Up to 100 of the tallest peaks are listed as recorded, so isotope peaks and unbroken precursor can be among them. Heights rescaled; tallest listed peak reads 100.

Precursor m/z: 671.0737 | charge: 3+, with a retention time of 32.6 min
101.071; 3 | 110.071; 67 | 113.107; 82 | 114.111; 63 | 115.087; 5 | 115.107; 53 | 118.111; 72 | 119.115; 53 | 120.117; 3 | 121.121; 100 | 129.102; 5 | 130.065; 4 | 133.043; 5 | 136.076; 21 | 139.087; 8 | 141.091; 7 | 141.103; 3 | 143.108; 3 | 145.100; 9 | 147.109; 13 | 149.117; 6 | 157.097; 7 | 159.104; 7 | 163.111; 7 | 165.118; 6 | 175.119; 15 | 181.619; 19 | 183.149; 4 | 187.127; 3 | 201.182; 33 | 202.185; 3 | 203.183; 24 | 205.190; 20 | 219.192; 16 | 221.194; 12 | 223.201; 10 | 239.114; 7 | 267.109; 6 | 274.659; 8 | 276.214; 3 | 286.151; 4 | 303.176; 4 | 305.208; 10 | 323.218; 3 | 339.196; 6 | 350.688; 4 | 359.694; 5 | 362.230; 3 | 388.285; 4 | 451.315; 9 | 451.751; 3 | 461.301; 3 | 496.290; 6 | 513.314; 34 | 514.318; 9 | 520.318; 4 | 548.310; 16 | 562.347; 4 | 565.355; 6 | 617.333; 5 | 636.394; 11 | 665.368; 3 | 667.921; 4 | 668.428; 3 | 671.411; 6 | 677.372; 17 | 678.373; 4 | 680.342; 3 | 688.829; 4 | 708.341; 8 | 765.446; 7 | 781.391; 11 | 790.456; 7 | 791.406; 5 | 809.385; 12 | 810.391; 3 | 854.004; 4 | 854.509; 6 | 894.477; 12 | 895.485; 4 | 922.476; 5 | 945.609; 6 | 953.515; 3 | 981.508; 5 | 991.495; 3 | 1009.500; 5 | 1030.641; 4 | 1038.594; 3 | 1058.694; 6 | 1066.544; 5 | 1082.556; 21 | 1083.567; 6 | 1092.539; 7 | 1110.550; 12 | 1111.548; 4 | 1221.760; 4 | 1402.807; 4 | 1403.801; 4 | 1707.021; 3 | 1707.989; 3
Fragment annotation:
mz,ion
101.071,imm. Q
113.107,reporter ion
114.111,reporter ion
115.107,reporter ion
118.111,reporter ion
119.115,reporter ion
120.117,reporter ion
121.121,reporter ion
136.076,imm. Y
175.119,y1+
286.151,y2-NH3+
303.176,y2+
305.208,tag ion
339.196,b3++
496.290,y4-NH3+
513.314,y4+
514.318,y4+ isotope
562.347,b2+
667.921,y8++
668.428,y8++ isotope
677.372,b3+
678.373,b3+ isotope
790.456,b4+
945.609,y5+
953.515,b5+
1058.694,y6+
1221.760,y7+
Possible peptides:
- K(itraq8)EDLYLK(itraq8)PIQR	90%
- (itraq8)-KEDLYLK(itraq8)PIQR	5%
Same sequence; the site is what is uncertain.
Modifications: an iTRAQ 8-plex tag on K1 and an iTRAQ 8-plex tag on K7
Chemical formula: C78[13C]14H155N23[15N]2O24
Calculated monoisotopic mass: 2010.2087 Da
Precursor error: -4.7 ppm
Share of listed intensity explained: 50%
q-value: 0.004
Protein's organism: Capra hircus
Stretches of unproven order: K1-E2, P8-I9

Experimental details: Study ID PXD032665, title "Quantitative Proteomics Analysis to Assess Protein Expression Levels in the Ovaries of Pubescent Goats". Source species: Capra hircus. The sample: strain: Anhui white goat; material: ovary; itraq mix: prepubertal and pubertal ovaries. The peptides come from proteins digested with trypsin. Instrument for these spectra: Q Exactive HF.